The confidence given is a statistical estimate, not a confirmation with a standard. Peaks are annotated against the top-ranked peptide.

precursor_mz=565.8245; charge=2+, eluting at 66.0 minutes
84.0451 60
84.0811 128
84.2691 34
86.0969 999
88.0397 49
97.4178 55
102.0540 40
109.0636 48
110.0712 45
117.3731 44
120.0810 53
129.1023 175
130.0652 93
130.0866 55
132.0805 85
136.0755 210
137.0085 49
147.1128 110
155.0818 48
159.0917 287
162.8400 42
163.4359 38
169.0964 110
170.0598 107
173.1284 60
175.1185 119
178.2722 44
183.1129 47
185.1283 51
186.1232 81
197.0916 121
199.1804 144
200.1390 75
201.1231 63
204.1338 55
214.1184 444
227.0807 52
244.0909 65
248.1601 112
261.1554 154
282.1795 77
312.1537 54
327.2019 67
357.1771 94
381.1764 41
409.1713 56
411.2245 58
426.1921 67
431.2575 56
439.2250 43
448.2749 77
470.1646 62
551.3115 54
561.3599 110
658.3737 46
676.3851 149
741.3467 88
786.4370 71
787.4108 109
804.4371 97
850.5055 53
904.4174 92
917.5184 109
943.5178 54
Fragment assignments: 147.1128 is y1 +K; 248.1601 is y2 +T; 448.2749 is y4 +SL; 561.3599 is y5 +L; 676.3851 is y6 +D; 804.4371 is y7 +Q; 214.1184 is b2 +VN; 327.2019 is b3 +I; 129.1023 is y1-H2O; 130.0866 is y1-NH3; 658.3737 is y6-H2O; 786.4370 is y7-H2O; 787.4108 is y7-NH3; 197.0916 is b2-NH3; 186.1232 is a2; 173.1284 is internal-LS-CO; 183.1129 is internal-LS-H2O; 201.1231 is internal-LS; 244.0909 is internal-QD; 357.1771 is internal-IQD; 84.0451 is Imm-Q-NH3; 84.0811 is Imm-K-NH3; 86.0969 is Imm-L/I; 88.0397 is Imm-D
Candidates:
* VNIQDLSLTK, probability 99%
Formula: C49H87N13O17
Theoretical neutral mass: 1129.6343 Da
Cleavages seen: 7 of 9
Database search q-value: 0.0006
Precursor neutral mass: 1129.634 Da

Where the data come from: The digest was prepared with trypsin. Fragmentation by HCD; spectra measured on Q Exactive.